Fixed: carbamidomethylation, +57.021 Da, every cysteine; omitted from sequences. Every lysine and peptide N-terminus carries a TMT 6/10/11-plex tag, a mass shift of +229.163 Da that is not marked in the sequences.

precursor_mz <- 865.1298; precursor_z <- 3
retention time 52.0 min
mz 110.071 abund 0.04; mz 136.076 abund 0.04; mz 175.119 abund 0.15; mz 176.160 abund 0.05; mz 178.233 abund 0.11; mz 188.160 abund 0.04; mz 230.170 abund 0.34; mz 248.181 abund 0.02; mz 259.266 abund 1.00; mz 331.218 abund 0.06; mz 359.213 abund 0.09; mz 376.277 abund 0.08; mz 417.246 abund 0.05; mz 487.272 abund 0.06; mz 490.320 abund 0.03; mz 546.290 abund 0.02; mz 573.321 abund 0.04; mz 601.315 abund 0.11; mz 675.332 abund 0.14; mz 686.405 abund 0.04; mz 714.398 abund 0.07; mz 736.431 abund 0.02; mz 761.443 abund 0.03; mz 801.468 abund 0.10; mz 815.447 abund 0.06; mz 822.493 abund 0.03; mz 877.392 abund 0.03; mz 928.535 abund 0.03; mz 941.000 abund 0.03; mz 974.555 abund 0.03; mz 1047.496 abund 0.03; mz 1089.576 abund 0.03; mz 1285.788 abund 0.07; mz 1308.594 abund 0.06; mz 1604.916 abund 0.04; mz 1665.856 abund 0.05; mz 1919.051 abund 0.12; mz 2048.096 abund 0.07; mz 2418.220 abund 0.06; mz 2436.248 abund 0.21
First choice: EQNITIKSSSGLSDEEIER (0.99)
Mods: only the fixed ones
Formula: C103[13C]8H187N27[15N]2O41
Precursor mass error: +1.1 ppm
Explained intensity: 46%
Backbone bonds with an ion: 13 of 18
Protein: Chaperone protein DnaK (dnaK, P17820)
Order taken from the database: G11-L12, S13-D14, I17-E18
Assignments: 175.12 -> y1; 417.25 -> y3; 546.29 -> y4; 675.33 -> y5; 877.39 -> y7; 1047.50 -> y9; 1308.59 -> y12; 1665.86 -> y13; 359.21 -> b1; 487.27 -> b2; 601.32 -> b3; 714.40 -> b4; 815.45 -> b5; 928.54 -> b6; 1285.79 -> b7; 1919.05 -> b14; 2048.10 -> b15; 331.22 -> a1; 573.32 -> a3; 686.41 -> a4; 230.17 -> cleaved tag

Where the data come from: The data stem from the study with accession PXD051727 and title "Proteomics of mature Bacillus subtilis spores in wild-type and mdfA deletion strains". Material from Bacillus subtilis PY79 was analysed. The protease here was trypsin. MS used: Orbitrap Fusion.